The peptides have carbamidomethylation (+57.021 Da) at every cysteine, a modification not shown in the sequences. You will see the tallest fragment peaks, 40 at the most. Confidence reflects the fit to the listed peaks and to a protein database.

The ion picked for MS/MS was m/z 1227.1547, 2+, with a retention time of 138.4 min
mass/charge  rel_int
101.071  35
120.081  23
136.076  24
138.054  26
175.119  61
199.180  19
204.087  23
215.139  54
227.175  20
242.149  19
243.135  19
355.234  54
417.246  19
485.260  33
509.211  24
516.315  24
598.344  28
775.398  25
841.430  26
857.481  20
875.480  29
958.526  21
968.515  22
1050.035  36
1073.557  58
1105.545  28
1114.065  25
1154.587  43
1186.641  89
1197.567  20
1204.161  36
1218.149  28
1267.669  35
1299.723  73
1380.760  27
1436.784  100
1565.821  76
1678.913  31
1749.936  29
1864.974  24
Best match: LLQYADALEHLLS(+27.99)TGQGVVLER
How sure: 85%
Other candidates: other 15%
Calculated mass: 2452.2962 Da
Precursor mass error: -0.5 ppm
Share of listed intensity explained: 83%
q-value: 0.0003
From protein: NADH dehydrogenase [ubiquinone] 1 alpha subcomplex subunit 10, mitochondrial (Ndufa10, Q99LC3)
Residues: 140-161
Precursor neutral mass: 2452.295 Da
Order taken from the database: G15-V18, L20-E21
Ion assignments: 101.071 is immonium Q; 136.076 is immonium Y; 175.119 is y1; 199.180 is a2; 215.139 is LE-CO internal; 227.175 is b2; 242.149 is LQ internal; 243.135 is LE internal; 355.234 is b3; 417.246 is y3; 516.315 is y4; 775.398 is b7; 857.481 is y8; 875.480 is y16 2+; 958.526 is y9; 968.515 is y18 2+; 1050.035 is y19 2+; 1073.557 is y10; 1105.545 is y20-NH3 2+; 1114.065 is y20 2+; 1154.587 is b10; 1186.641 is y11; 1218.149 is p-H2O 2+; 1267.669 is b11; 1299.723 is y12; 1380.760 is b12; 1436.784 is y13; 1565.821 is y14; 1678.913 is y15; 1749.936 is y16; 1864.974 is y17

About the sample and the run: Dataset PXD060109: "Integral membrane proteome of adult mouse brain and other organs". The sample is from Mus musculus. Sample details: genotype: wild type; material: heart; extract: integral membrane fraction (carbonate-extracted); time: adult. Digestion of the proteins employed trypsin.